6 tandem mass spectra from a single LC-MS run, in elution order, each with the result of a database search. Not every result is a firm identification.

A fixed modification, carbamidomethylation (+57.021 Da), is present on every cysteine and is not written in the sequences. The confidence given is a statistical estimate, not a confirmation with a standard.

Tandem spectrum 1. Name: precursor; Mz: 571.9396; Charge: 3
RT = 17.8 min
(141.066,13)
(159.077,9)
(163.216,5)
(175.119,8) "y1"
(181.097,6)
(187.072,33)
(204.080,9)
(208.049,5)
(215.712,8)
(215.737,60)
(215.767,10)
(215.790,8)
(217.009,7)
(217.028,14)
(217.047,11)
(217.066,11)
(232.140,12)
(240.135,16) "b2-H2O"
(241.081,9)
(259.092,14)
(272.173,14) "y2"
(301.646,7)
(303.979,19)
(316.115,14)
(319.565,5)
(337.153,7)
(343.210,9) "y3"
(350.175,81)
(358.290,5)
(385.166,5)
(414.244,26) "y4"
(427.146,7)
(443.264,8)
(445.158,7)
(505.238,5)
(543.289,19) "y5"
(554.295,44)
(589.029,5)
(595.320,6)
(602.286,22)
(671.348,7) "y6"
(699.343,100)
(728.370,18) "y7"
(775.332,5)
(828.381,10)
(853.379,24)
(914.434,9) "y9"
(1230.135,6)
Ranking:
1. EKPTADSAGEGQEAAPR 99%
Chemical formula: C69H112N22O29; Calculated monoisotopic mass: 1712.7966 Da; Error: +0.2 ppm; Explained intensity: 17%; Bonds covered: 8 of 16; Precursor neutral mass: 1712.797 Da

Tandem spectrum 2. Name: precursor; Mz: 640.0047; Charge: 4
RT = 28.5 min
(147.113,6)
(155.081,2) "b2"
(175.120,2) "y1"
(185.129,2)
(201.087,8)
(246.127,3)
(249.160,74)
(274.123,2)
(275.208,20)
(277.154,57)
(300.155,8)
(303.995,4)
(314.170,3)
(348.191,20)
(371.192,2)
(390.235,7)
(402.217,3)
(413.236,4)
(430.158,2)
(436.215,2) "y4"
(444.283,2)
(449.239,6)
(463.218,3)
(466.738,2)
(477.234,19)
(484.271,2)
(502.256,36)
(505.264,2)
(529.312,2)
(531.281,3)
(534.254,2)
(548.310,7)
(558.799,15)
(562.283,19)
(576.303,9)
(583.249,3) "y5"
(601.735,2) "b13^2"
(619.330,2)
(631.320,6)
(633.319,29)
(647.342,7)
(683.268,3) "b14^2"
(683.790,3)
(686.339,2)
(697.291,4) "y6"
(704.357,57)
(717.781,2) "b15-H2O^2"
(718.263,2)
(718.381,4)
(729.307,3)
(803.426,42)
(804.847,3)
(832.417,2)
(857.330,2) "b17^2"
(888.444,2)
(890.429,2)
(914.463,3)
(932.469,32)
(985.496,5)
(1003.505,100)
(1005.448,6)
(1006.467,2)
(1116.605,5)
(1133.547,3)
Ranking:
1. GPPSHGGHMDDGGYSM[Oxidation]NFNM[Oxidation]SSSR 90%
Chemical formula: C102H149N33O39S3; Calculated monoisotopic mass: 2555.9853 Da; Error: +1.7 ppm; Explained intensity: 3%; Bonds covered: 8 of 23; Protein's organism: Bos taurus; Precursor neutral mass: 2555.990 Da
Likely co-fragmented peptide: YLAEVAAGDDKK, charge 2, m/z 640.33; its peaks: y1 147.11, y2 275.21, b2 277.15, b3 348.19, y3 390.24, b4 477.23, y4 505.26, y5 562.28, b5 576.30, y6 633.32, b6 647.34, y7 704.36, b7 718.38, y8 803.43, b9 890.43, y9 932.47, y10 1003.51, b10 1005.45, b11 1133.55

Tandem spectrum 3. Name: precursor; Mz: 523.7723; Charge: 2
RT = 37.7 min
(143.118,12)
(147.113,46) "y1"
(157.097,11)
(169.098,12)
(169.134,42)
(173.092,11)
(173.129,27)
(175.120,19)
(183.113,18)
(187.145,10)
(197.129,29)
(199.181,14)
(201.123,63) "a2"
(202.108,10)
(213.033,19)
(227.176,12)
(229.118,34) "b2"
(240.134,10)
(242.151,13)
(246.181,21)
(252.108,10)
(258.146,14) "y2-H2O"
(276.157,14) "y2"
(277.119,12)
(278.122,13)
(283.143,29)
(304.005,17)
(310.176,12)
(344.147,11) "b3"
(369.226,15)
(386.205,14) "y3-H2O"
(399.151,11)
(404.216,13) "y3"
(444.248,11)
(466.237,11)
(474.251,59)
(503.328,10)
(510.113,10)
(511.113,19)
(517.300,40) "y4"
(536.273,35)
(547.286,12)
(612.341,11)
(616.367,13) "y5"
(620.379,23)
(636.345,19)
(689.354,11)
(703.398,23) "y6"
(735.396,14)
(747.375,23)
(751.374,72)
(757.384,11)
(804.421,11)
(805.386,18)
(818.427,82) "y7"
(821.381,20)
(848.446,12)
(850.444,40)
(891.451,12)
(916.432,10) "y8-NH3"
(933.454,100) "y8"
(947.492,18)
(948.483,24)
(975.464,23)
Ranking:
1. IDDSVLQEK 99%
Chemical formula: C44H75N11O18; Calculated monoisotopic mass: 1045.5292 Da; Error: +0.9 ppm; Explained intensity: 34%; Bonds covered: 8 of 8; Protein's organism: Bos taurus; Precursor neutral mass: 1045.530 Da
Likely co-fragmented peptide: VPVDVAYQR, charge 2, m/z 523.79; its peaks: y1 175.12, b2 197.13, y5 636.35, y6 751.37, y7 850.44, y8 947.49

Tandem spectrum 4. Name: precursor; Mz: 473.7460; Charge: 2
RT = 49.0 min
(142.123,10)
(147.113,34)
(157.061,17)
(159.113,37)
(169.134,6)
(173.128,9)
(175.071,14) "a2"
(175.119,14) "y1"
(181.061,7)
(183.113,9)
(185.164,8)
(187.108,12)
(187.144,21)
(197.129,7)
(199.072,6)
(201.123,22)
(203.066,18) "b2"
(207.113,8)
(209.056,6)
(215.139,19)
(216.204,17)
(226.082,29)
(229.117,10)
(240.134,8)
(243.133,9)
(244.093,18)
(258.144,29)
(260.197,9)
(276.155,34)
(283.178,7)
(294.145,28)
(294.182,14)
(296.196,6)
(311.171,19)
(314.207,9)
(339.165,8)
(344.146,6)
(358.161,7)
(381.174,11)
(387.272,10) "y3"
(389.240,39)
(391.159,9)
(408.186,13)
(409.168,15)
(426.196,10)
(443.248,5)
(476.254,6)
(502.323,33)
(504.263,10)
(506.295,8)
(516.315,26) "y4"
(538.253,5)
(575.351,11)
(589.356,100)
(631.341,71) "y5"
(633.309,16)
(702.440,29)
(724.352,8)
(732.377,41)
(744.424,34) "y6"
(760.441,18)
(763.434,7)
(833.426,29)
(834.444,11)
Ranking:
1. SDIDELVR 99%
Chemical formula: C39H67N11O16; Calculated monoisotopic mass: 945.4767 Da; Error: +0.8 ppm; Explained intensity: 17%; Bonds covered: 5 of 7; Precursor neutral mass: 945.477 Da

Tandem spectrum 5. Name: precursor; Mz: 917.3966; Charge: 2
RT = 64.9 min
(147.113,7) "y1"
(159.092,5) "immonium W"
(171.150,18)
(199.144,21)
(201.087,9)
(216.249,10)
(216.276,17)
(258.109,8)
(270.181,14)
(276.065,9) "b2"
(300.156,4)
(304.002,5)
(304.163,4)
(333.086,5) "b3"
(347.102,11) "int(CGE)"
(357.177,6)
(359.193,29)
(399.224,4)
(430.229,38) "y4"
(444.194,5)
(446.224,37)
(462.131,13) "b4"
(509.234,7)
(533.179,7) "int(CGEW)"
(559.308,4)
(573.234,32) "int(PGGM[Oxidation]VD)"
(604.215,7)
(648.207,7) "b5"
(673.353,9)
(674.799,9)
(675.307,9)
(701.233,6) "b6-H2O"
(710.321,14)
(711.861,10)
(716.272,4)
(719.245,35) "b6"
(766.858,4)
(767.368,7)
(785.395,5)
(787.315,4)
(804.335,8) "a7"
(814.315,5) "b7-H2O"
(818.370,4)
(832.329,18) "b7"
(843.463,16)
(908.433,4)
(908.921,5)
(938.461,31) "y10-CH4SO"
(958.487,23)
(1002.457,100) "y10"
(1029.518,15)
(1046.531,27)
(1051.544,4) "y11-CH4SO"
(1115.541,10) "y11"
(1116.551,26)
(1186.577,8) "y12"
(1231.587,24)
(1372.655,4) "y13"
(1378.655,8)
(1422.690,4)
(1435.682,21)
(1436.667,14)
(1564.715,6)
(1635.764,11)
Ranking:
1. DCGEWAIPGGM[Oxidation]VDPGEK 99%
Chemical formula: C77H116N20O28S2; Calculated monoisotopic mass: 1832.7709 Da; Error: +4.2 ppm; Explained intensity: 42%; Bonds covered: 8 of 16; Protein's organism: Bos taurus; Precursor neutral mass: 1832.779 Da

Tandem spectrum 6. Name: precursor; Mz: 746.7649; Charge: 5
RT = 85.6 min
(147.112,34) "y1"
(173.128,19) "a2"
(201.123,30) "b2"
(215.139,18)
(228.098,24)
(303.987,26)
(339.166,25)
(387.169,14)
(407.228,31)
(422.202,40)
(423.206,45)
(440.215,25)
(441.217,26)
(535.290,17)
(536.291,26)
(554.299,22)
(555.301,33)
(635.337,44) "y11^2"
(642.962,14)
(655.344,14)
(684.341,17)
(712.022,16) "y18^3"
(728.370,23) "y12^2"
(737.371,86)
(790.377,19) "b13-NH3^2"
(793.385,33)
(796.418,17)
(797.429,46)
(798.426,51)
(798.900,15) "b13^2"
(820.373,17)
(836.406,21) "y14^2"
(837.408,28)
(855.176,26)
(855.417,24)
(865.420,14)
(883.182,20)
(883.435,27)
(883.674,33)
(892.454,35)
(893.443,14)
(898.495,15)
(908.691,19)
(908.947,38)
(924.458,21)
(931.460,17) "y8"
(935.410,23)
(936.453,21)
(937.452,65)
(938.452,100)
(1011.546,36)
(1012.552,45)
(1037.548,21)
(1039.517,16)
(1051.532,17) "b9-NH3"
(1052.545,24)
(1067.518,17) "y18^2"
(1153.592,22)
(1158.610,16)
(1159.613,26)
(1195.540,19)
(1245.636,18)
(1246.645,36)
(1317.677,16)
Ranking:
1. VTLFLHNNEVYHEPHIDESWPQLQDHFSAVK 60%
2. something unlisted 40%
Precursor neutral mass: 3728.788 Da

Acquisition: The specimen is from Bos taurus. Sample details: material: testes parenchyma. Protease: trypsin. The instrument in this experiment was Q Exactive; ions were fragmented by HCD.